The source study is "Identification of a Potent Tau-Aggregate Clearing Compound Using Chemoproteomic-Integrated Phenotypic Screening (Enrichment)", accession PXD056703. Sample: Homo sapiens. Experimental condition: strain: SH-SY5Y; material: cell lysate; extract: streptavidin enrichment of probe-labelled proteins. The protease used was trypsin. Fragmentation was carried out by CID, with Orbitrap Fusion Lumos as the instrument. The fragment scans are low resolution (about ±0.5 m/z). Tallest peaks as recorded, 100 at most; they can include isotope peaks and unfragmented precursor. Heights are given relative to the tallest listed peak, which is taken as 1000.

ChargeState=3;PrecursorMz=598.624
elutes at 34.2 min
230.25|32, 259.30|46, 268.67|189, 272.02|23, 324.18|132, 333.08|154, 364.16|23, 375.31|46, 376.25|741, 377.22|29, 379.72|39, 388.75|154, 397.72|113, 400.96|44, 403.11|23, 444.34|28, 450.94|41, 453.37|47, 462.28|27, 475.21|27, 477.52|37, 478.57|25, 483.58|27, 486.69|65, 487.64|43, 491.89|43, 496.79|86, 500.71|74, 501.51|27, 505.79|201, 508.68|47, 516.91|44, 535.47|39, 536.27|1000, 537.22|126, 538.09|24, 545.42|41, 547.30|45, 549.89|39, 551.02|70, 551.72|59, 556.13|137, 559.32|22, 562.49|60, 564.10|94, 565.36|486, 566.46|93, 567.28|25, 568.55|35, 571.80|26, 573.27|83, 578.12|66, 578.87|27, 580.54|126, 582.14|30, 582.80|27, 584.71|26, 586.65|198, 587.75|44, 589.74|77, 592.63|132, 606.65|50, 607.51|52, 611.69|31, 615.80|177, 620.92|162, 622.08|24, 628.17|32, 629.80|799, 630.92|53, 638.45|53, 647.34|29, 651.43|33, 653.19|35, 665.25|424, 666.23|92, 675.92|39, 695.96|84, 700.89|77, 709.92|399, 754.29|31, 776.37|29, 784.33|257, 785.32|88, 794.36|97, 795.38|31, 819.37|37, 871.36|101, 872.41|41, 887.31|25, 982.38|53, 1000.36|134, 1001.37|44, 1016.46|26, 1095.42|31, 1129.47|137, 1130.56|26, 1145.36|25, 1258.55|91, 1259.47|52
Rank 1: IIHEAGYSEEEC[Carbamidomethyl]K[TMT6plex]
Posterior probability: 99%
Theoretical neutral mass: 1792.8505 Da
Cleavages seen: 9 of 12
Protein: Guanine nucleotide-binding protein G(i) subunit alpha-1 (GNAI1, P63096)
Observed mass: 1792.850 Da
What each peak is: y2++ 268.67 | y3++ 333.08 | b3 364.16 | y1 376.25 | y1 M+1 377.22 | y4++ 397.72 | b4-H2O 475.21 | y6-H2O++ 496.79 | b9++ 500.71 | y6++ 505.79 | y2 536.27 | y2 M+1 537.22 | b10-H2O++ 556.13 | b10++ 565.36 | precursor-H2O+++ 592.63 | y8++ 615.80 | b11-H2O++ 620.92 | b11++ 629.80 | y9++ 651.43 | y3 665.25 | y3 M+1 666.23 | b12++ 709.92 | b7 or y11++ 784.33 | y4 794.36 | y4 M+1 795.38 | b8 871.36 | b8 M+1 872.41 | b9-H2O 982.38 | b9 1000.36 | b9 M+1 1001.37 | b10 1129.47 | b10 M+1 1130.56 | b11 1258.55 | b11 M+1 1259.47